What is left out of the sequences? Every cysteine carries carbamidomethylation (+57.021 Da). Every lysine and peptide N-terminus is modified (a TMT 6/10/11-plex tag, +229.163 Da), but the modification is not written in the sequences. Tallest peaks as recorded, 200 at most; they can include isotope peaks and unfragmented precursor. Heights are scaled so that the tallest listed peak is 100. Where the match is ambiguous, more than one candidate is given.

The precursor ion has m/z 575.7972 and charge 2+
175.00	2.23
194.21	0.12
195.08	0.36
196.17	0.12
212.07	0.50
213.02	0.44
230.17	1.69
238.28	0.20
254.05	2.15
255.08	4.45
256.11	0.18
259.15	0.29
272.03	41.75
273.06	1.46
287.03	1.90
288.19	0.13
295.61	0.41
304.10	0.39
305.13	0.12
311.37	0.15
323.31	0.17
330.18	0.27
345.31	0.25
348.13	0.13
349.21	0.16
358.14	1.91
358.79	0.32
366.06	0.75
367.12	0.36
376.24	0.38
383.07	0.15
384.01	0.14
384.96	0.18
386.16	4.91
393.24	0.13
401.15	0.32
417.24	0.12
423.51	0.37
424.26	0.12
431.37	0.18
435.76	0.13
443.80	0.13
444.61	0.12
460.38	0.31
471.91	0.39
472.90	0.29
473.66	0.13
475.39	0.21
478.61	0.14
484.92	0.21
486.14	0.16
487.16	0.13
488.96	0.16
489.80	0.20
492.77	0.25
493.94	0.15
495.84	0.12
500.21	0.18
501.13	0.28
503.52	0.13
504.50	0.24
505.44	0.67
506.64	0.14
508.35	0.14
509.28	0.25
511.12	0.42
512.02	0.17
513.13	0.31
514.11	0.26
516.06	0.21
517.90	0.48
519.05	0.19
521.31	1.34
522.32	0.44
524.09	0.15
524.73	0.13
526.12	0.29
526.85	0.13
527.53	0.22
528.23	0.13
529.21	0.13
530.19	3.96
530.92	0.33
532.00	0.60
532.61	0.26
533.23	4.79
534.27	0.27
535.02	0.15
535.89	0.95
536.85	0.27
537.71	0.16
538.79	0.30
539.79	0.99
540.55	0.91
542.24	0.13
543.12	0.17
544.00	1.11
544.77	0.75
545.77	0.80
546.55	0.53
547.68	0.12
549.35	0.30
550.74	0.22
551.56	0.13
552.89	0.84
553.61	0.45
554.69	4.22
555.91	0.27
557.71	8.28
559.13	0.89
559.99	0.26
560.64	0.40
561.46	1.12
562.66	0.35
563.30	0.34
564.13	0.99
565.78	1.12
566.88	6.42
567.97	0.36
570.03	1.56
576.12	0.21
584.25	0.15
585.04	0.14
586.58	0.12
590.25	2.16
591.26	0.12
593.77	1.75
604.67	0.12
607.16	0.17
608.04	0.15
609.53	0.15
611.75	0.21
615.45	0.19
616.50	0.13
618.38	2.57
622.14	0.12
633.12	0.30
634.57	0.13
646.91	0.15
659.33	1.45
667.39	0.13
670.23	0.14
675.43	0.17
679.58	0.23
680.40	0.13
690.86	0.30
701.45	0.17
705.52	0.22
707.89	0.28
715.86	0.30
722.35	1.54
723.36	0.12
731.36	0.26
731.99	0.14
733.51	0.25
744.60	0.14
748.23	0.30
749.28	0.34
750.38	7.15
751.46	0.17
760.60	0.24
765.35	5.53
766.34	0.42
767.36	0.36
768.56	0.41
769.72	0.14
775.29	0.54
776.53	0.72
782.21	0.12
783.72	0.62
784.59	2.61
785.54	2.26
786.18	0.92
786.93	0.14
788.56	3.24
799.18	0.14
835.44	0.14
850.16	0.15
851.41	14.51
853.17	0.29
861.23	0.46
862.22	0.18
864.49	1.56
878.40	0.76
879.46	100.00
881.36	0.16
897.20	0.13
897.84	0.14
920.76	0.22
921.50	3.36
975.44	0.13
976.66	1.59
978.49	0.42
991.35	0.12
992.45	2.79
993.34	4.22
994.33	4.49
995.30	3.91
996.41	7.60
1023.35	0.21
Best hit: GVFGCEPR
How sure: secure
Molecular formula: C47[13C]4H80N13[15N]O14S | Calculated mass: 1149.5804 Da | Precursor mass error: -0.5 ppm | Share of listed intensity explained: 62% | Species: Saccharomyces cerevisiae | Residues whose order the peaks leave open: G1-V2
Peak annotations: 175.00 y1, 254.05 y2-H2O, 255.08 y2-NH3, 272.03 y2, 386.16 b2, 533.23 b3, 534.27 b3 iso1, 566.88 precursor-H2O²⁺, 590.25 b4, 591.26 b4 iso1, 750.38 b5, 751.46 b5 iso1, 765.35 y6, 766.34 y6 iso1, 851.41 a6, 879.46 b6

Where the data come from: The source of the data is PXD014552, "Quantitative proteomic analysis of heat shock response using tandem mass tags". The specimen is from Saccharomyces cerevisiae. Experimental condition: run type: fraction series; method: TMT 2-plex, multinotch SPS-MS3, Orbitrap Fusion; fraction: fraction 18. Low-resolution MS/MS; allow 0.5 m/z on fragment masses.